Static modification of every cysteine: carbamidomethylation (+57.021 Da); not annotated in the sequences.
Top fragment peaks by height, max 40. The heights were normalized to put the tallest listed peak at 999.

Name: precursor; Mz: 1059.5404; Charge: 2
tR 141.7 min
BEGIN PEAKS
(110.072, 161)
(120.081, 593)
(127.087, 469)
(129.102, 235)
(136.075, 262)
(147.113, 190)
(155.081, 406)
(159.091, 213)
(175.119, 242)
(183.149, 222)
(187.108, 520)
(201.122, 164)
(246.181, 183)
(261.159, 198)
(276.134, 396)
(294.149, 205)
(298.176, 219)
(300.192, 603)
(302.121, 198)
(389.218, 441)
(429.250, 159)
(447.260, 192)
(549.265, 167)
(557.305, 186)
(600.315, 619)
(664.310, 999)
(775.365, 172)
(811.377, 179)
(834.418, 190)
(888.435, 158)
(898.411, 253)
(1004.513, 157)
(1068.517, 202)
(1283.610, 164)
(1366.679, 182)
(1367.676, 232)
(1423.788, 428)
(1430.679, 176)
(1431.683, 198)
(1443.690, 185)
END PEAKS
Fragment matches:
mz,ion
147.11,y1 +K
294.15,y2 +M[Oxidation]
664.31,y5 +PSW
811.38,y6 +F
898.41,y7 +S
1068.52,y9 +GL
1283.61,y11 +SQ
1430.68,y12 +F
187.11,b2 +SV
300.19,b3 +L
447.26,b4 +F
129.10,y1-H2O
600.32,y5-CH4SO
834.42,y7-CH4SO
1004.51,y9-CH4SO
1366.68,y12-CH4SO
429.25,b4-H2O
557.31,b5-H2O
201.12,internal LS
261.16,internal LF
276.13,internal FQ
389.22,internal LFQ
120.08,imm. F
159.09,imm. W
1367.68,y12-CH4SO isotope
1431.68,y12 isotope
ID: SVLFQIFSQGLSFPSWM[Oxidation]K (prob. 0.99)
PTMs: oxidation on M17; Formula: C101H148N22O26S; Explained intensity: 69%; Cleavages seen: 11 of 17; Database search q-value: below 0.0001; Source protein: Inactive ubiquitin thioesterase OTULINL (Otulinl, Q3TVP5); Position in protein: 140-157

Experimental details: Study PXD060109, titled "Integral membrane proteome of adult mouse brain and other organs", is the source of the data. The sample was taken from Mus musculus. Conditions of this sample: genotype: wild type; material: spleen; extract: integral membrane fraction (carbonate-extracted); time: adult. The peptides result from digestion with trypsin.